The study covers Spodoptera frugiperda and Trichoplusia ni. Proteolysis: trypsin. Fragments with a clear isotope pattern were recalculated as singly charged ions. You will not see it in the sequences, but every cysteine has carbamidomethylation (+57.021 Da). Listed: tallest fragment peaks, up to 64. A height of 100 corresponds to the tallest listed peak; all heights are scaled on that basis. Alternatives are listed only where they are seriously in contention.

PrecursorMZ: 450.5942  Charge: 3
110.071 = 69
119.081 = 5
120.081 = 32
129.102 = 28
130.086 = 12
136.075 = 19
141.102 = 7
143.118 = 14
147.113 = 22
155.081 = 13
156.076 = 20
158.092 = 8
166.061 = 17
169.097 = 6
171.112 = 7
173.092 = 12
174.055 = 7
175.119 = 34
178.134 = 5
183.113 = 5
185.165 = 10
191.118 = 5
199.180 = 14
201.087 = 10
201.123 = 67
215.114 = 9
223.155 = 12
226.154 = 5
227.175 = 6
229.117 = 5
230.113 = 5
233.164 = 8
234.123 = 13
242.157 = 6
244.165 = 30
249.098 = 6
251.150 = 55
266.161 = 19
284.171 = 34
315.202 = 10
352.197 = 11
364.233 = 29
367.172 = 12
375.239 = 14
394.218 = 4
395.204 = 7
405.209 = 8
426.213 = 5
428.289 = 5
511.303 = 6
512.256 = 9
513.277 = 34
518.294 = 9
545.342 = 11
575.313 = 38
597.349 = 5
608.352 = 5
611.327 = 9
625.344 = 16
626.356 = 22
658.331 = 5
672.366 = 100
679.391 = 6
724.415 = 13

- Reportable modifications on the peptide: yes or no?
  The answer is no.

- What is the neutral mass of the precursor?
  The value is 1348.761 Da, the product of (m/z − 1.00728) and 3.

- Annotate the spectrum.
  110.07: Imm-H
251.15: b2
513.28: y4
284.17: y2
120.08: Imm-F
364.23: b3
129.10: y1-18
147.11: y1
626.36: y5
266.16: y2-18
625.34: b5
724.42: b6
367.17: internal TQH
130.09: y1-17
223.16: a2
395.20: y3-17
511.30: b4
597.35: a5
608.35: y5-18
394.22: y3-18

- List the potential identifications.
  IHLFNVLTQHK, 99%

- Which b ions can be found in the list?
  b2, b3, b4, b5 and b6.

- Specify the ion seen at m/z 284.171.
  The identity of the m/z 284.171 peak is y2: the last 2 residues (HK), charge 1+.

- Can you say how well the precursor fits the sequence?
  The calculated m/z comes out at 450.5945, for an error of -0.6 ppm.